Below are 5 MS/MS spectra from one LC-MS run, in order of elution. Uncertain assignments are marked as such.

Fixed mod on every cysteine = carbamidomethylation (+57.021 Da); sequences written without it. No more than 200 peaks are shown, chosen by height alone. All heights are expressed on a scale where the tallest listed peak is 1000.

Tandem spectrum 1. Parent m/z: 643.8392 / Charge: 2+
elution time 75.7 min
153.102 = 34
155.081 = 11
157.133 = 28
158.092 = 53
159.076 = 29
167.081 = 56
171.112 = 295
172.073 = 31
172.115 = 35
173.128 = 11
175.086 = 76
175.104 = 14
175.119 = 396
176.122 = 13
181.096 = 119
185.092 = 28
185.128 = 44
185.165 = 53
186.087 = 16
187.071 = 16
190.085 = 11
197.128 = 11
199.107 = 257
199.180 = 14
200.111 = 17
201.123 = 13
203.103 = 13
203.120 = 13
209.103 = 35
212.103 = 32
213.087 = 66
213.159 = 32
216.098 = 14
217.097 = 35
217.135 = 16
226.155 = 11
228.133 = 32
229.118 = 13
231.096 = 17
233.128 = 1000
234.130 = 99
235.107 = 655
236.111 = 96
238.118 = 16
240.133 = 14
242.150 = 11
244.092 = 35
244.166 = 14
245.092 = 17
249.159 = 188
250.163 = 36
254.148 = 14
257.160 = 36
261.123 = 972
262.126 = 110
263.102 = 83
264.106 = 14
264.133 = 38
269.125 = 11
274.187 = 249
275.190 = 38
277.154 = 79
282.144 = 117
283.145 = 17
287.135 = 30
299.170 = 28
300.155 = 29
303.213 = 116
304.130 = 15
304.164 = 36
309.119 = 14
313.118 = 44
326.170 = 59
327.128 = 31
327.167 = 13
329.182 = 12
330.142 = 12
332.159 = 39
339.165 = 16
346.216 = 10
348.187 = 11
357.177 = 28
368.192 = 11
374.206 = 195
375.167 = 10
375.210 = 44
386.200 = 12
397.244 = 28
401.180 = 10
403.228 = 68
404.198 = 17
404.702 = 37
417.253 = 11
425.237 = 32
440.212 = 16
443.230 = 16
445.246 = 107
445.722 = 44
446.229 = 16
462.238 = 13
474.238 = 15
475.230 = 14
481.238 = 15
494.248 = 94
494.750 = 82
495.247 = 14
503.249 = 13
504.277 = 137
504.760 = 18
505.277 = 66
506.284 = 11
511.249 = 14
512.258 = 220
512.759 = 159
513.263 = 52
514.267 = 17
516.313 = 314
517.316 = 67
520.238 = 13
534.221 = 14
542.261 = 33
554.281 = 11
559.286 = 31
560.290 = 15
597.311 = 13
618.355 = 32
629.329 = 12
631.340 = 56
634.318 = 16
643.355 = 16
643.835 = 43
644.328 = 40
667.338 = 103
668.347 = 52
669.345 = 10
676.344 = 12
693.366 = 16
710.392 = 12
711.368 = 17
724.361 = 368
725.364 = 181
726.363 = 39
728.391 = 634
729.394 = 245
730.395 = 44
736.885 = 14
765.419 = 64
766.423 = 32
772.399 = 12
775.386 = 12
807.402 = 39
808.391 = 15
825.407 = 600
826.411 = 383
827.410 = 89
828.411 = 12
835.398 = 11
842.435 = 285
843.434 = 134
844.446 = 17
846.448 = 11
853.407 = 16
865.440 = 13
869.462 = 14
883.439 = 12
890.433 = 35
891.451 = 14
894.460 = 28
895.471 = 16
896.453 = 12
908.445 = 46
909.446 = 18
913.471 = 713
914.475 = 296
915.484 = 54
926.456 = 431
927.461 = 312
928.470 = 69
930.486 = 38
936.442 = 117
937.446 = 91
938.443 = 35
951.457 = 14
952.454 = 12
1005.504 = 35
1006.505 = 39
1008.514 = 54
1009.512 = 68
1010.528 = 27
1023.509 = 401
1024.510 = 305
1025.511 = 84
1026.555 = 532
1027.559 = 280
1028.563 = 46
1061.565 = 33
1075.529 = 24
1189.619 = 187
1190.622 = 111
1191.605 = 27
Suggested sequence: PYIANPDLVER (99%)
Molecular formula: C58H91N15O18
Cleavages seen: 10 of 10
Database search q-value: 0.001
Protein's organism: Ruegeria pomeroyi
Order not fixed by the main ion series: none
Fragment assignments: y1 = 175.119; y2 = 304.164; y3 = 403.228; y4 = 516.313; y5 = 631.340; y6 = 728.391; y7 = 842.435; y8 = 913.471; y9 = 1026.555; y10 = 1189.619; b2 = 261.123; b3 = 374.206; b4 = 445.246; b5 = 559.286; y1-NH3 = 158.092; y2-NH3 = 287.135; y3-NH3 = 386.200; y6-NH3 = 711.368; y7-NH3 = 825.407; y8-NH3 = 896.453; b5-NH3 = 542.261; a2 = 233.128; a3 = 346.216; p²⁺ = 643.835; internal IA-CO = 157.133; internal PD-CO = 185.092; internal IA = 185.128; internal LV-CO = 185.165; internal AN = 186.087; internal DL-CO = 201.123; internal NP = 212.103; internal PD = 213.087; internal LV = 213.159; internal DL = 229.118; internal YI-CO = 249.159; internal YI = 277.154; internal IAN = 299.170; internal PDL = 326.170; internal NPD = 327.128; internal PDLV = 425.237; internal NPDL = 440.212; internal PDLVE = 554.281; y1 13C = 176.122; a2 13C = 234.130; internal YI-CO 13C = 250.163; b2 13C = 262.126; b3 13C = 375.210; y4 13C = 517.316; b5 13C = 560.290; y6 13C = 729.394; y6 13C2 = 730.395; y7-NH3 13C = 826.411; y7-NH3 13C2 = 827.410; y7-NH3 13C3 = 828.411; y7 13C = 843.434; y8 13C = 914.475; y8 13C2 = 915.484; y9 13C = 1027.559; y9 13C2 = 1028.563; y10 13C = 1190.622

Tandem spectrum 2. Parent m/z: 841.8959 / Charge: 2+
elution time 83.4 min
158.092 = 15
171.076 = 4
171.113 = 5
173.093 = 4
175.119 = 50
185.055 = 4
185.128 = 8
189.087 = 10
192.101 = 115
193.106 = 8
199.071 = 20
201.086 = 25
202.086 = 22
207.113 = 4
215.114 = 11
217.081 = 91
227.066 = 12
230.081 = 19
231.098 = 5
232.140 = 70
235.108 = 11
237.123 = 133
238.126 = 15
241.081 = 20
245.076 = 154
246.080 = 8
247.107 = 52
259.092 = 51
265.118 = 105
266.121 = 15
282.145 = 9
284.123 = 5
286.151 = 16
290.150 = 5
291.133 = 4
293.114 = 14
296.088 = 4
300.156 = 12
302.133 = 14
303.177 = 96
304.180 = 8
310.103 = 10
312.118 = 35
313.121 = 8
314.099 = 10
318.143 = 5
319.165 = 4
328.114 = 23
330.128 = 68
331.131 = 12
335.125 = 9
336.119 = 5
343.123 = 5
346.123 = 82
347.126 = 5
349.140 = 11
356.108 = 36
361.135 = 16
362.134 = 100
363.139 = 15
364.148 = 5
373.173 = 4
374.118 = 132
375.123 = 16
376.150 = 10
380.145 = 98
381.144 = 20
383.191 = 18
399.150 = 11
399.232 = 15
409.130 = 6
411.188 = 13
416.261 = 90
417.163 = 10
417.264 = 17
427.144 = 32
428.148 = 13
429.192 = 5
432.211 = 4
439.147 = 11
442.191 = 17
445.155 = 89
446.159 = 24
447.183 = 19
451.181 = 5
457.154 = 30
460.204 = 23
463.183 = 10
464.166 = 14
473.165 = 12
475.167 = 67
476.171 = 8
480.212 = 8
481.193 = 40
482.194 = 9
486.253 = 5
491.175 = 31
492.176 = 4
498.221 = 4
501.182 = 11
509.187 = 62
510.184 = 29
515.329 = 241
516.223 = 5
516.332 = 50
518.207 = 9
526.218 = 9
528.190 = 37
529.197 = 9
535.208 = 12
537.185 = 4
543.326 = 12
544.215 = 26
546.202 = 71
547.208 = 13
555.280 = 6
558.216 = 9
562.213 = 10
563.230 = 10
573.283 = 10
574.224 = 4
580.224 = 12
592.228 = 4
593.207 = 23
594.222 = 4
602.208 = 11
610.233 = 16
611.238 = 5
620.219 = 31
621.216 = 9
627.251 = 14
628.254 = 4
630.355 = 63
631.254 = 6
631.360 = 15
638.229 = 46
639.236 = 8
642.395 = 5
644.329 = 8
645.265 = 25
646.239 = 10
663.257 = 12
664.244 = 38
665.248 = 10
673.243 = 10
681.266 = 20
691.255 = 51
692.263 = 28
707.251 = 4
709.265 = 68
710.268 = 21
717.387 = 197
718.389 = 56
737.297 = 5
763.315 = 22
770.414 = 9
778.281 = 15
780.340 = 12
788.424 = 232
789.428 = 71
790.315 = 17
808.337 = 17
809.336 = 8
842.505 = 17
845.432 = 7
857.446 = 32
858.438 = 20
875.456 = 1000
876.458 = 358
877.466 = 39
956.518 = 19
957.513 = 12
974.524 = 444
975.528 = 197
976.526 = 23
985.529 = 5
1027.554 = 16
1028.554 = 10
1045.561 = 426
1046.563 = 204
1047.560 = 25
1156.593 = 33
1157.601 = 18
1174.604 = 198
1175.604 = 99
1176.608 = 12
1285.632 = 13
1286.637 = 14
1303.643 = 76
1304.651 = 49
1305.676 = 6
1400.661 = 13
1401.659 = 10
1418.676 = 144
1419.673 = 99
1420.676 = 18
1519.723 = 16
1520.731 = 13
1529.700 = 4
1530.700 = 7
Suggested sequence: YTDEEAVSASDVLAGR (99%)
Molecular formula: C70H111N19O29
Cleavages seen: 15 of 15
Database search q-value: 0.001
Protein's organism: Ruegeria pomeroyi
Cleavage: one end was not made by the enzyme
Order not fixed by the main ion series: none
Fragment assignments: y1 = 175.119; y2 = 232.140; y3 = 303.177; y4 = 416.261; y5 = 515.329; y6 = 630.355; y7 = 717.387; y8 = 788.424; y9 = 875.456; y10 = 974.524; y11 = 1045.561; y12 = 1174.604; y13 = 1303.643; y14 = 1418.676; y15 = 1519.723; b2 = 265.118; b3 = 380.145; b4 = 509.187; b5 = 638.229; b6 = 709.265; b7 = 808.337; y1-NH3 = 158.092; y2-NH3 = 215.114; y3-NH3 = 286.151; y4-NH3 = 399.232; y8-H2O = 770.414; y9-H2O = 857.446; y9-NH3 = 858.438; y10-H2O = 956.518; y11-H2O = 1027.554; y12-H2O = 1156.593; y13-H2O = 1285.632; y14-H2O = 1400.661; b2-H2O = 247.107; b3-H2O = 362.134; b4-H2O = 491.175; b5-H2O = 620.219; b6-H2O = 691.255; a2 = 237.123; a4 = 481.193; a5 = 610.233; a6 = 681.266; a7 = 780.340; internal AV = 171.113; internal EA-CO = 173.093; internal LA = 185.128; internal TD-CO = 189.087; internal TD-H2O = 199.071; internal EA = 201.086; internal TD = 217.081; internal DE-H2O = 227.066; internal EE-CO = 231.098; internal EE-H2O = 241.081; internal DE = 245.076; internal EE = 259.092; internal EAV-H2O = 282.145; internal SDV-H2O = 284.123; internal EAV = 300.156; internal SDV = 302.133; internal EEA-H2O = 312.118; internal TDE-H2O = 328.114; internal EEA = 330.128; internal TDE = 346.123; internal DEE-H2O = 356.108; internal SASD = 361.135; internal ASDV = 373.173; internal DEE = 374.118; internal DEEA = 445.155; internal TDEE = 475.167; a2 13C = 238.126; internal DE 13C = 246.080; b2 13C = 266.121; y3 13C = 304.180; internal EEA-H2O 13C = 313.121; internal EEA 13C = 331.131; internal TDE 13C = 347.126; b3-H2O 13C = 363.139; internal DEE 13C = 375.123; b3 13C = 381.144; y4 13C = 417.264; internal DEEA 13C = 446.159; internal TDEE 13C = 476.171; a4 13C = 482.194; b4-H2O 13C = 492.176; y5 13C = 516.332; a5 13C = 611.238; b5-H2O 13C = 621.216; y6 13C = 631.360; b5 13C = 639.236; b6-H2O 13C = 692.263; b6 13C = 710.268; y7 13C = 718.389; y8 13C = 789.428; b7 13C = 809.336; y9 13C = 876.458; y9 13C2 = 877.466; y10-H2O 13C = 957.513; y10 13C = 975.528; y10 13C2 = 976.526; y11-H2O 13C = 1028.554; y11 13C = 1046.563; y11 13C2 = 1047.560; y12-H2O 13C = 1157.601; y12 13C = 1175.604; y12 13C2 = 1176.608; y13-H2O 13C = 1286.637; y13 13C = 1304.651; y14-H2O 13C = 1401.659; y14 13C = 1419.673; y14 13C2 = 1420.676; y15 13C = 1520.731

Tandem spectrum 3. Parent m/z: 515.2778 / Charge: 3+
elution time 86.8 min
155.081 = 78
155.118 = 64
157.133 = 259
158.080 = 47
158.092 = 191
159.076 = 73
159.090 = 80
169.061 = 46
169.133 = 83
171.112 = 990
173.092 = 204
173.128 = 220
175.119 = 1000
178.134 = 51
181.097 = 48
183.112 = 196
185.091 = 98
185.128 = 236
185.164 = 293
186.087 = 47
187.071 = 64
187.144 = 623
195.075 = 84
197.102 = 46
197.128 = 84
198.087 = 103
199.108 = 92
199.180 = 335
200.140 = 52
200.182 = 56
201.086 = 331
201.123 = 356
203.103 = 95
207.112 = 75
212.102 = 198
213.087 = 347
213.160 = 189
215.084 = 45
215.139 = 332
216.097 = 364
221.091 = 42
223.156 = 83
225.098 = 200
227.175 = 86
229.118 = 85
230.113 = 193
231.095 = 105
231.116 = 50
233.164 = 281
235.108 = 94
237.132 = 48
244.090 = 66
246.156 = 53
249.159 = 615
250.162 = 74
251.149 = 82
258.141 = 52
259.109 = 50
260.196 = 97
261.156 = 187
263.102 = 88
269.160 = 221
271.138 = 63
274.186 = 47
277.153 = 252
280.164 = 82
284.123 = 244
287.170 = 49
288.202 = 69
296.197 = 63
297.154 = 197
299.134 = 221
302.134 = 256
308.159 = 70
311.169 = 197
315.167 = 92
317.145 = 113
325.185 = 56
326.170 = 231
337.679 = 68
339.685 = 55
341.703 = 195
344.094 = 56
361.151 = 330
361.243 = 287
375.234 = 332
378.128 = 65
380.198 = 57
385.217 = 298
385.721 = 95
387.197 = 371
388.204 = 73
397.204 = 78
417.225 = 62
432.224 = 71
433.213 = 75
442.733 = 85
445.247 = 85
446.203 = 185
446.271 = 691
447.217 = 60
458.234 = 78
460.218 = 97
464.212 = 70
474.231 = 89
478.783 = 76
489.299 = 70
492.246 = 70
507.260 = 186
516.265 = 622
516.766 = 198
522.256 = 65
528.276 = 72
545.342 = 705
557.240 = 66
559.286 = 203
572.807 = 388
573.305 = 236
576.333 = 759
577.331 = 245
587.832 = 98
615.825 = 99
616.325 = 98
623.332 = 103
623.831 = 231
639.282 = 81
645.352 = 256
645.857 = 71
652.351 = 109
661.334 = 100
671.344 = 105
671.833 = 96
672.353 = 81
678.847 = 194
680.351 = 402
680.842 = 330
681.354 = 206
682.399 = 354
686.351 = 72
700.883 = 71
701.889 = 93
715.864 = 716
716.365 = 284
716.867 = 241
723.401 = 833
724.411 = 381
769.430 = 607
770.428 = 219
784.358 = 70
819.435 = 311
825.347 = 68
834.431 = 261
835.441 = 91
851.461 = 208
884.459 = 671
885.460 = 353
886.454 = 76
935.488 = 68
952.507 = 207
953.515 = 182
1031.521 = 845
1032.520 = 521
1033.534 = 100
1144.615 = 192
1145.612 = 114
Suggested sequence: LYGGTVTQFSQTIK via the M+1 peak (90%)
Molecular formula: C70H111N17O22
Cleavages seen: 9 of 13
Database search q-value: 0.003
Protein's organism: Ruegeria pomeroyi
Order not fixed by the main ion series: L1-Y2, G3-T5, I13-K14
Fragment assignments: y2 = 260.196; y3 = 361.243; y4 = 489.299; y5 = 576.333; y6 = 723.401; y7 = 851.461; y8 = 952.507; b2 = 277.153; b5 = 492.246; y7-NH3 = 834.431; y7-H2O²⁺ = 417.225; y8-NH3 = 935.488; b5-H2O = 474.231; a2 = 249.159; a2 13C = 250.162; y5 13C = 577.331; y7-NH3 13C = 835.441; y8 13C = 953.515

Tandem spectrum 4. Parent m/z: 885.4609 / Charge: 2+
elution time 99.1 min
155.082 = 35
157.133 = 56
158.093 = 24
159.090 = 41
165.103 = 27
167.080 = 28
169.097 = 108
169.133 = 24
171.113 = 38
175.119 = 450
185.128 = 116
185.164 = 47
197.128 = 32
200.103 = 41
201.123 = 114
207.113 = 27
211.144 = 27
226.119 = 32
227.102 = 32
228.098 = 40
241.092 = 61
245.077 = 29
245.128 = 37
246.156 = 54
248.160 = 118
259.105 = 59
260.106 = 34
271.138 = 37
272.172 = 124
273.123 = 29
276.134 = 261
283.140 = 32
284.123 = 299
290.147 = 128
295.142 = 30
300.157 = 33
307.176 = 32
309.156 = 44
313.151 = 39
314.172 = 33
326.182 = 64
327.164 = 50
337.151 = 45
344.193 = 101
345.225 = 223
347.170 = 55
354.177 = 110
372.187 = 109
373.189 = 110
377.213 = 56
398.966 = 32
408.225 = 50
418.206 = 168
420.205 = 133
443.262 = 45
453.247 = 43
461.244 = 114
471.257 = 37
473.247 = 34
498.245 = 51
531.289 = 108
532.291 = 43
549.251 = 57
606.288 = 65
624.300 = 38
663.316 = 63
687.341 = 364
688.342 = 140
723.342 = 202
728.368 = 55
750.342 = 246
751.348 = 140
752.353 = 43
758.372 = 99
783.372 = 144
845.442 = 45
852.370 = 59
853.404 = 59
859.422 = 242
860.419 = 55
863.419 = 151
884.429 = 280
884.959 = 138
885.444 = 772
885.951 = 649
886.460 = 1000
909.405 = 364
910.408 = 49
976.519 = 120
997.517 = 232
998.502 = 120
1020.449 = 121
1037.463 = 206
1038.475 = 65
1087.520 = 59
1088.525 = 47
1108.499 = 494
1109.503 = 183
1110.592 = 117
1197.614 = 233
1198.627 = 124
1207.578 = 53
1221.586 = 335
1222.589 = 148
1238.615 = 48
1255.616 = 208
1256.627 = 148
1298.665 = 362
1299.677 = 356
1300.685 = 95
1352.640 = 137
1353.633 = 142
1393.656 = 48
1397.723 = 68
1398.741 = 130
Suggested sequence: GGGSLVTSLITHDADVAR via the M+1 peak (99%)
Molecular formula: C74H125N23O27
Cleavages seen: 11 of 17
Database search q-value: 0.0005
Protein's organism: Ruegeria pomeroyi
Order not fixed by the main ion series: G1-S4, I10-T11, H12-D13, A14-D15
Fragment assignments: y1 = 175.119; y2 = 246.156; y3 = 345.225; y5 = 531.289; y7 = 783.372; y9 = 997.517; y10 = 1110.592; y11 = 1197.614; y12 = 1298.665; y13 = 1397.723; b4 = 259.105; b5 = 372.187; b6 = 471.257; b13 = 1238.615; y1-NH3 = 158.093; b4-H2O = 241.092; b5-H2O = 354.177; b6-H2O = 453.247; a5 = 344.193; a6 = 443.262; p²⁺ = 884.959; y5 13C = 532.291; y11 13C = 1198.627; y12 13C = 1299.677; y12 13C2 = 1300.685

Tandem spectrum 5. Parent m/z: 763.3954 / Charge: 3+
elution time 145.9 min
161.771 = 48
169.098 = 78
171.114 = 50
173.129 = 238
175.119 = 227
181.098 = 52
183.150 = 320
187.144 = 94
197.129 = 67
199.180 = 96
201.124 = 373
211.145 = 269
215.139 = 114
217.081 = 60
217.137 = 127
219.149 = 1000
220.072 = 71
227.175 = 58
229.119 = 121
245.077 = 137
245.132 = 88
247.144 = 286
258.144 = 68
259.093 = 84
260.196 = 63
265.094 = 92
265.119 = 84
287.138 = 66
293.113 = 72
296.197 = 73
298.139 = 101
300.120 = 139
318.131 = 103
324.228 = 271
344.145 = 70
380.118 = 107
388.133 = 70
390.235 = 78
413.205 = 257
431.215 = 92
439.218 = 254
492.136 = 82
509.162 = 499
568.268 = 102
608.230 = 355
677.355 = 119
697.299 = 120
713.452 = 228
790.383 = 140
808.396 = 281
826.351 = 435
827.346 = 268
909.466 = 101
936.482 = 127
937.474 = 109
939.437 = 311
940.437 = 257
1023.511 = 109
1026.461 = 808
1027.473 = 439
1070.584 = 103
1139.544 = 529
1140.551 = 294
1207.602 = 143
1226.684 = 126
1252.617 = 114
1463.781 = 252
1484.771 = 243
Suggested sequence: FVSETLM[Oxidation]PLILSLEEEYEK via the M+2 peak (60%); else FVSETLMP[Oxidation]LILSLEEEYEK via the M+2 peak (30%)
Protein's organism: Ruegeria pomeroyi
Fragment assignments (best match): y3 = 439.218; y4 = 568.268; y5 = 697.299; y6 = 826.351; y7 = 939.437; y8 = 1026.461; y9 = 1139.544; y10 = 1252.617; b2 = 247.144; b6 = 677.355; y2-H2O = 258.144; a2 = 219.149; internal SET-H2O = 300.120; internal SET = 318.131; internal PLI = 324.228; internal EEE = 388.133; internal SETL = 431.215; y7 13C = 940.437; y8 13C = 1027.473; y9 13C = 1140.551

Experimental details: The study's record names Alteromonas macleodii and Ruegeria pomeroyi DSS-3. Sample conditions: strain: DSS-3; material: cells; medium: acetate. Proteins were cut into peptides with trypsin. Note that the instrument was Orbitrap Fusion.